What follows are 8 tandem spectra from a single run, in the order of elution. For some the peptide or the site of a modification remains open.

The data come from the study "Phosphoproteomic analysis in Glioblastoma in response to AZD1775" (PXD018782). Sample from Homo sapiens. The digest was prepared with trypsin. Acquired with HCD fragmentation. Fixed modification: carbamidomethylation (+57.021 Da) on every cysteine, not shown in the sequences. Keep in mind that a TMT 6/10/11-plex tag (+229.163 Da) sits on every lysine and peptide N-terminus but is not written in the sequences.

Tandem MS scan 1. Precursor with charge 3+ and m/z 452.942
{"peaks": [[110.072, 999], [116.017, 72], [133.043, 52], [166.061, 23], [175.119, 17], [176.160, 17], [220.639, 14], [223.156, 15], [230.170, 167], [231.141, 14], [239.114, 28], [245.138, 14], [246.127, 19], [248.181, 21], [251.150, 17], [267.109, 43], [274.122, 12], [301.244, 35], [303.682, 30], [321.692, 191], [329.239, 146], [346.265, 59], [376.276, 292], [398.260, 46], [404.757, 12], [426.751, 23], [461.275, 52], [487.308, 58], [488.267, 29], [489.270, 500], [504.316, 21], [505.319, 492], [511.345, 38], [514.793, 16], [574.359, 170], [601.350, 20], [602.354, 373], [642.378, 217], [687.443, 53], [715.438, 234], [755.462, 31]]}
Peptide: unassigned
Precursor neutral mass: 1355.804 Da

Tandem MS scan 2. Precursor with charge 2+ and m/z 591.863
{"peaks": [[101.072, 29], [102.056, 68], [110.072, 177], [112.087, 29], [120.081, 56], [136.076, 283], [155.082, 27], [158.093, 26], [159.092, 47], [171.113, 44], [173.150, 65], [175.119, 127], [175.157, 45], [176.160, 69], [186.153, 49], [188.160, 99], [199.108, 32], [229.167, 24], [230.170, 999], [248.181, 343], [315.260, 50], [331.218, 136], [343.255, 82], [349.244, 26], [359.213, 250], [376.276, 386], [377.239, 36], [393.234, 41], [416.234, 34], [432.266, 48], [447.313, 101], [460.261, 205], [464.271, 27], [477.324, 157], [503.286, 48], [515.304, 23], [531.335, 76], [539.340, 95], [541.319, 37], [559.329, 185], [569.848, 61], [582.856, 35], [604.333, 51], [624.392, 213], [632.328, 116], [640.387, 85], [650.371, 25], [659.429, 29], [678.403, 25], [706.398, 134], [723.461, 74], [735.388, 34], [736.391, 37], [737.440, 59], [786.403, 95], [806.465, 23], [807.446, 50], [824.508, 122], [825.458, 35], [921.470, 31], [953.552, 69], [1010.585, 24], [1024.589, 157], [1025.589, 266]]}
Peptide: no reliable match
Precursor neutral mass: 1181.711 Da

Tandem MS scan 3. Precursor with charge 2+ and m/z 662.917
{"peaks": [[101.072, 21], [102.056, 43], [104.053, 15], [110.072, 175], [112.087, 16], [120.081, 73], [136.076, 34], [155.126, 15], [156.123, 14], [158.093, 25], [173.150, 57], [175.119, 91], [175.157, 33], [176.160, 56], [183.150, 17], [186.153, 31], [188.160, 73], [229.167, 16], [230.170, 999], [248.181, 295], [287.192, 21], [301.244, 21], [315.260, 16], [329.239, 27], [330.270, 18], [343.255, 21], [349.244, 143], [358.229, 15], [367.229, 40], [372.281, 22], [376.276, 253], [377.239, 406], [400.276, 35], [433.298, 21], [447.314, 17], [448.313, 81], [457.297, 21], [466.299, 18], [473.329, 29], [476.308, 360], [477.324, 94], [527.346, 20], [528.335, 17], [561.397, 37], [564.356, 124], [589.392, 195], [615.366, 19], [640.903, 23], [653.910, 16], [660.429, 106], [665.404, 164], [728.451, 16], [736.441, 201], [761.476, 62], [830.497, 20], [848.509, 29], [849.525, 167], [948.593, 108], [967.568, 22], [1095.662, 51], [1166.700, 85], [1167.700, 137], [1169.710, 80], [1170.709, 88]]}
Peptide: FVIATSTK (prob. 0.99)
Precursor neutral mass: 1323.819 Da
Annotated peaks:
* 230.170 = cleaved tag
* 377.239 = b1
* 476.308 = b2
* 376.276 = y1
* 736.441 = y5
* 589.392 = b3
* 849.525 = y6
* 665.404 = y4
* 349.244 = a1
* 564.356 = y3
* 948.593 = y7
* 660.429 = b4
* 477.324 = y2
* 448.313 = a2
* 120.081 = imm F
* 761.476 = b5
* 561.397 = a3
* 848.509 = b6
* 830.497 = b6-18
* 653.910 = prec-18^2

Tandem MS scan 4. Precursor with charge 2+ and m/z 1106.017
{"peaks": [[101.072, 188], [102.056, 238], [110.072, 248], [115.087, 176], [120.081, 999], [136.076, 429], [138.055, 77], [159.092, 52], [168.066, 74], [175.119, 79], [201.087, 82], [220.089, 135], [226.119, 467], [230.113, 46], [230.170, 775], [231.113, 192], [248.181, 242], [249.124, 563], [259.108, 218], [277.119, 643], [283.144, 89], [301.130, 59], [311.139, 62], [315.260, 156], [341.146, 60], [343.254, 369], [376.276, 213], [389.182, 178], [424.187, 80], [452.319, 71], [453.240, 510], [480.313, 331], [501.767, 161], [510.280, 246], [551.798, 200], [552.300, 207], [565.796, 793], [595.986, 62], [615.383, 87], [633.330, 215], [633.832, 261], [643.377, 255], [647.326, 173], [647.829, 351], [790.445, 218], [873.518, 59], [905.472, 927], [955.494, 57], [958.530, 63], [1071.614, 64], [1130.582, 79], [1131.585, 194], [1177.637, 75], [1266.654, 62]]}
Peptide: IHYFDPQYFEFEFEA (prob. 0.75)
Precursor neutral mass: 2210.019 Da
Annotated peaks:
* 120.081 = imm F
* 905.472 = b5
* 565.796 = b7^2
* 230.170 = cleaved tag
* 277.119 = internal FE
* 249.124 = internal FE-28
* 226.119 = internal PQ
* 136.076 = imm Y
* 343.254 = b1
* 480.313 = b2
* 643.377 = b3
* 110.072 = imm H
* 102.056 = imm E
* 259.108 = internal FE-18
* 790.445 = b4
* 101.072 = imm Q
* 389.182 = internal PQY
* 647.326 = b8^2
* 315.260 = a1
* 283.144 = internal YF-28
* 615.383 = a3
* 201.087 = y2-18
* 424.187 = internal FEF
* 1130.582 = b7
* 452.319 = a2
* 311.139 = internal YF
* 341.146 = internal DPQ
* 301.130 = internal HY

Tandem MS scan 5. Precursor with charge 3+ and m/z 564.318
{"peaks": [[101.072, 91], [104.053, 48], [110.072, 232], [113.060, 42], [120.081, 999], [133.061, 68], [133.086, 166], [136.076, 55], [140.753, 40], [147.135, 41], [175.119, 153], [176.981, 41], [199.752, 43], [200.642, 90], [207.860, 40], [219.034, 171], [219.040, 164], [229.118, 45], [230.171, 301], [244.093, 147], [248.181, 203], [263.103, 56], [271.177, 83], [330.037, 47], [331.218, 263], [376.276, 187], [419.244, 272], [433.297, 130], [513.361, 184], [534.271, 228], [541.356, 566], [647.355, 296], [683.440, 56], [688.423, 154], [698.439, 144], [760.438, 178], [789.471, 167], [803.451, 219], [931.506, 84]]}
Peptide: TPLFDQIIDMLR (prob. 0.99)
Precursor neutral mass: 1689.932 Da
Annotated peaks:
* 120.081 = imm F
* 541.356 = b3
* 230.171 = cleaved tag
* 647.355 = y5
* 419.244 = y3
* 331.218 = b1
* 534.271 = y4
* 803.451 = b5
* 513.361 = a3
* 760.438 = y6
* 688.423 = b4
* 175.119 = y1
* 244.093 = internal DQ
* 101.072 = imm Q
* 931.506 = b6
* 271.177 = y2-17
* 263.103 = internal FD
* 104.053 = imm M
* 229.118 = internal ID

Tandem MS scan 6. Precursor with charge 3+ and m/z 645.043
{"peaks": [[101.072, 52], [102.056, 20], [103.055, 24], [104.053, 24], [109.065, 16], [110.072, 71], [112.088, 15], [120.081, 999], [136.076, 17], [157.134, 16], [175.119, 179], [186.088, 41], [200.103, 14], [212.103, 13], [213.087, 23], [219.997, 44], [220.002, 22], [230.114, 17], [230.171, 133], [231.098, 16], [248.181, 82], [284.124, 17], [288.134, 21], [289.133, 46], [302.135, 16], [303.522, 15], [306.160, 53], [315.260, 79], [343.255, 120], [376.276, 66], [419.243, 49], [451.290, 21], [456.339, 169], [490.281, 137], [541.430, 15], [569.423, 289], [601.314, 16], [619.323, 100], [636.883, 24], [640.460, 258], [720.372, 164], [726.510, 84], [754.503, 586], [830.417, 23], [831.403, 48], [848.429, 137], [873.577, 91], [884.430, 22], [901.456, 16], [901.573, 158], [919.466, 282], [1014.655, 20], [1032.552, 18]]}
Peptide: ILLANFLAQTEALMR (prob. 0.99)
Precursor neutral mass: 1932.107 Da
Annotated peaks:
* 120.081 = imm F
* 754.503 = b5
* 569.423 = b3
* 919.466 = y8
* 640.460 = b4
* 175.119 = y1
* 456.339 = b2
* 720.372 = y6
* 901.573 = b6
* 490.281 = y4
* 848.429 = y7
* 230.171 = cleaved tag
* 343.255 = b1
* 619.323 = y5
* 873.577 = a6
* 726.510 = a5
* 315.260 = a1
* 306.160 = y2
* 101.072 = imm Q
* 419.243 = y3
* 831.403 = y7-17
* 289.133 = y2-17
* 186.088 = internal AN
* 104.053 = imm M
* 213.087 = internal TE-18
* 830.417 = y7-18
* 102.056 = imm E
* 1014.655 = b7
* 1032.552 = y9
* 284.124 = internal TEA-18
* 230.114 = internal QT
* 901.456 = y8-18
* 231.098 = internal TE
* 302.135 = internal TEA
* 601.314 = y5-18
* 112.088 = imm R-17
* 541.430 = a3
* 200.103 = internal AQ
* 212.103 = internal QT-18

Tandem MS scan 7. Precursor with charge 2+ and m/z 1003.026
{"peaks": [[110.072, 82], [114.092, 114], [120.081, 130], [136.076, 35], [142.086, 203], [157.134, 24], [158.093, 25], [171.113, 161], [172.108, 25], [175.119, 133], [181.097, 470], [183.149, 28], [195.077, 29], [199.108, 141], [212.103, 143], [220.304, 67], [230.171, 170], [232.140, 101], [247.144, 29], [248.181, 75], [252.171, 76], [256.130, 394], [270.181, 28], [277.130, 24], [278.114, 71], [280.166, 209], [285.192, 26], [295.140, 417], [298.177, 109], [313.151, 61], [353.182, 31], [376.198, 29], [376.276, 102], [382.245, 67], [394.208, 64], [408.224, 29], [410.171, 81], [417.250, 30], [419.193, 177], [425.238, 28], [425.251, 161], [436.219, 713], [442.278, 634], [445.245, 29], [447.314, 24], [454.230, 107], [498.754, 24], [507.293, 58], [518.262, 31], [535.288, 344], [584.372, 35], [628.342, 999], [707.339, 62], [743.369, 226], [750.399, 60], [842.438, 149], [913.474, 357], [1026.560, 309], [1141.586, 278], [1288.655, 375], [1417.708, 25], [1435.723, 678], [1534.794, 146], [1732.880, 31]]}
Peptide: unassigned
Precursor neutral mass: 2004.037 Da

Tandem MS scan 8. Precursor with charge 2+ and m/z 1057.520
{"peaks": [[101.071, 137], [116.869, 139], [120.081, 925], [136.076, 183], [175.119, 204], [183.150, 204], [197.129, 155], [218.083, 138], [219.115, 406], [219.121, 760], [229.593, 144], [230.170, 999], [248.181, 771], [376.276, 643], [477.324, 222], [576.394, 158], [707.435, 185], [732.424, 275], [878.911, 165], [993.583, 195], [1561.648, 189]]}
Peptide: not identified
Precursor neutral mass: 2113.025 Da